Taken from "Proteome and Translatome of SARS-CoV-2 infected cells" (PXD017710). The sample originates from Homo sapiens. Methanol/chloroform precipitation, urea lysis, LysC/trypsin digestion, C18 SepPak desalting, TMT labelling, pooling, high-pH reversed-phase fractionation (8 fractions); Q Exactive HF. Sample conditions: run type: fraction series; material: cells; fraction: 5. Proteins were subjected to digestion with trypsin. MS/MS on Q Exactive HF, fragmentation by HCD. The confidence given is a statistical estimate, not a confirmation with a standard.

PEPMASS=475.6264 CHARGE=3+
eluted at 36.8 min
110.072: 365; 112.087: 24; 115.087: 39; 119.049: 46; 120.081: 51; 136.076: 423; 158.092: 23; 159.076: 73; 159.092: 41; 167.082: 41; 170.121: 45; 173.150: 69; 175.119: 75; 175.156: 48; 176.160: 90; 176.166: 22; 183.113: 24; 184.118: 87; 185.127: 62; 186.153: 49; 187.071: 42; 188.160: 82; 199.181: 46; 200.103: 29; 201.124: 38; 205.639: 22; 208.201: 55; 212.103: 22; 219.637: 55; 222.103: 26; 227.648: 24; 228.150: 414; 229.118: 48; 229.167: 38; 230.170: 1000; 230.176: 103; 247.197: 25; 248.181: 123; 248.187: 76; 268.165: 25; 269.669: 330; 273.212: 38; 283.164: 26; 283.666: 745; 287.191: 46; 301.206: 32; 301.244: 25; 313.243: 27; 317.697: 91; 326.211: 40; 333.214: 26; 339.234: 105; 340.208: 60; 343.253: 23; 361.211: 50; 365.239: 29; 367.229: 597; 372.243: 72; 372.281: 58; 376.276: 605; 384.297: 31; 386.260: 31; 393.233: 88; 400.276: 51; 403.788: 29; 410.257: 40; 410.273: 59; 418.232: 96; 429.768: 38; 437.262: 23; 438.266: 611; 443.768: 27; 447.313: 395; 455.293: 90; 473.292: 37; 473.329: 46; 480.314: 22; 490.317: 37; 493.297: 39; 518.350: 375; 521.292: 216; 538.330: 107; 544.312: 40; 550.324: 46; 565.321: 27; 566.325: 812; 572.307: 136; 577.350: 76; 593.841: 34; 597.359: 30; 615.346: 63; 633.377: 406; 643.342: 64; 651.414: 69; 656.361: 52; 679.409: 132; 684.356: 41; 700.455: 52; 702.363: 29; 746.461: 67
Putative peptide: [+229.1629]-HAQLLDAAK[+229.1629]
Estimated confidence: 99%
Mods: a TMT 6/10/11-plex tag on the N-terminus and a TMT 6/10/11-plex tag on K9
Formula: C58[13C]8H111N15[15N]2O17
Precursor error: +1.5 ppm
Cleavages seen: 8 of 8
Precursor neutral mass: 1423.857 Da
Peak labels:
ion	m/z
immonium H	110.072
int(DA-CO)	159.076
b1 2+	184.118
int(DA)	187.071
int(AQ)	200.103
int(LD-CO)	201.124
b2 2+	219.637
int(LD)	229.118
cleaved tag	230.170
b3 2+	283.666
a1	339.234
b4 2+	340.208
b1	367.229
y1	376.276
a2	410.273
b2	438.266
y2	447.313
y3	518.350
a3	538.330
b3	566.325
y4	633.377
a4	651.414
b4	679.409
y5	746.461